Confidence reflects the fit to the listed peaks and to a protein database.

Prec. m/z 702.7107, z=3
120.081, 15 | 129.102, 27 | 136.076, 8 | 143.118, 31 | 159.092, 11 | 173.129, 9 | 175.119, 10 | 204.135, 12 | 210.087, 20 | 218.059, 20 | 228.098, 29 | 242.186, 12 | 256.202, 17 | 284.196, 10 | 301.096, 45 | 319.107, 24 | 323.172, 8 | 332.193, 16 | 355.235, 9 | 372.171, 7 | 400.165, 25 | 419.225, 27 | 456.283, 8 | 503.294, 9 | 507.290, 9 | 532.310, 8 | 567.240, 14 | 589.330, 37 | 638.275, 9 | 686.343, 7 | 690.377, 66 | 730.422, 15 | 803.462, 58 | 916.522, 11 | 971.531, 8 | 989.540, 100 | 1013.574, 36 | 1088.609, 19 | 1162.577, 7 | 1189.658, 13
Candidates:
#1 [+57.0215]-ILATPPQEDAPSVNITNIR (confidence 0.40)
Neutral mass: 2105.110 Da
Peak assignments: 143.118: a1; 175.119: y1; 256.202: a2; 284.196: b2; 323.172: internal PPQ; 355.235: b3; 456.283: b4; 503.294: y4; 507.290: y9²⁺; 567.240: internal PPQED; 638.275: internal PPQEDA; 730.422: y6; 916.522: y8; 1013.574: y9

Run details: The sample was sourced from Equus caballus. The sample: material: embryo (conceptus). Proteolytic enzyme: trypsin. Run on Q Exactive HF, fragmented with HCD.